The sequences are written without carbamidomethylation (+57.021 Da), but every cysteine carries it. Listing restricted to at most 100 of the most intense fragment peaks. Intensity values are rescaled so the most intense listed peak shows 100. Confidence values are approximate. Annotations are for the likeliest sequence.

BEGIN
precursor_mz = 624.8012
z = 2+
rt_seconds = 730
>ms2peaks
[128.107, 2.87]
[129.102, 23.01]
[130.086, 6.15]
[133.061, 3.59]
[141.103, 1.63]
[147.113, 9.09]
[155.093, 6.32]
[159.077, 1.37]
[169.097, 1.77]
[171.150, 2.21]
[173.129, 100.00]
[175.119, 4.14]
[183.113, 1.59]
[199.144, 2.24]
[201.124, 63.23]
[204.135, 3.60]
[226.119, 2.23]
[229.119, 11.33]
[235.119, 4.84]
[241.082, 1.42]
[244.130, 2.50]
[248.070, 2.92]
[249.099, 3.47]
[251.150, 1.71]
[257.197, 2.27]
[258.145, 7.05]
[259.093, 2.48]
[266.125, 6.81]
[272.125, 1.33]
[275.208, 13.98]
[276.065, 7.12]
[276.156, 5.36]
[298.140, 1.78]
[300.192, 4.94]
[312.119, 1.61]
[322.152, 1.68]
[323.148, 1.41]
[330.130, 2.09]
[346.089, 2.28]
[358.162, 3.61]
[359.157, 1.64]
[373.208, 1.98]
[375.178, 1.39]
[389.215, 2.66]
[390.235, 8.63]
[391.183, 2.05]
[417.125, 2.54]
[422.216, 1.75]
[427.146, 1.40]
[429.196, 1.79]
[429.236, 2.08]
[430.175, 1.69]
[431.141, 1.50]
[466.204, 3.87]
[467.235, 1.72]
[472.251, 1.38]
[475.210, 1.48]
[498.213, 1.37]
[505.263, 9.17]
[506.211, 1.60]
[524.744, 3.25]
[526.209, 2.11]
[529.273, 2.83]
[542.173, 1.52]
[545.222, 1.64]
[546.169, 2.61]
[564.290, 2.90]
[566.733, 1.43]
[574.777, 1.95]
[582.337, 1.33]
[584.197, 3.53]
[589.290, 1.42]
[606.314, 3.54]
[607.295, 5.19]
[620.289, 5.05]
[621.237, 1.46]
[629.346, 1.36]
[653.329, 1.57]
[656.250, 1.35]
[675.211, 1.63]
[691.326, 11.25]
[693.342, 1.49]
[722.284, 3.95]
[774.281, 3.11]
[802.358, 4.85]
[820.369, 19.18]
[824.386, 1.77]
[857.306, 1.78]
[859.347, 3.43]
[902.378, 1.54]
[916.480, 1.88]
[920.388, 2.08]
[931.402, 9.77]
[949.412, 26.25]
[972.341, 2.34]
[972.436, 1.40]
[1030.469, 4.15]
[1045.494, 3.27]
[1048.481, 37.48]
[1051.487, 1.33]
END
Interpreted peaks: 147.11 = y1, 275.21 = y2, 390.24 = y3, 505.26 = y4, 620.29 = y5, 691.33 = y6, 820.37 = y7, 949.41 = y8, 475.21 = y8++, 1048.48 = y9, 524.74 = y9++, 201.12 = b2, 300.19 = b3, 429.24 = b4, 129.10 = y1-H2O, 130.09 = y1-NH3, 257.20 = y2-H2O, 373.21 = y3-NH3, 802.36 = y7-H2O, 931.40 = y8-H2O, 466.20 = y8-H2O++, 1030.47 = y9-H2O, 183.11 = b2-H2O, 173.13 = a2, 171.15 = VV-CO internal, 199.14 = VV internal, 229.12 = VE internal, 241.08 = EE-H2O internal, 244.13 = DK internal, 259.09 = EE internal, 312.12 = EEA-H2O internal, 330.13 = EEA internal, 346.09 = DDD internal, 358.16 = VEE internal, 359.16 = DDK internal, 417.13 = ADDD internal, 429.20 = VEEA internal, 431.14 = EADD internal
Top candidate: TVVEEADDDKK
Est. probability: 0.99
Bonds covered: 9 of 10
Protein: Beta-catenin-like protein 1 (CTNNBL1, Q8WYA6)
Residues: 47-57
Organism: Homo sapiens
Stretches of unproven order: T1-V2

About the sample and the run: The sample originates from Homo sapiens. Sample details: clinical group: histologically normal; time: adult; material: monocytes; extract: basic reversed-phase peptide fractionation; method: basic reversed-phase fractionation, LTQ Orbitrap Elite; fraction: 16. The experiment used HCD for fragmentation.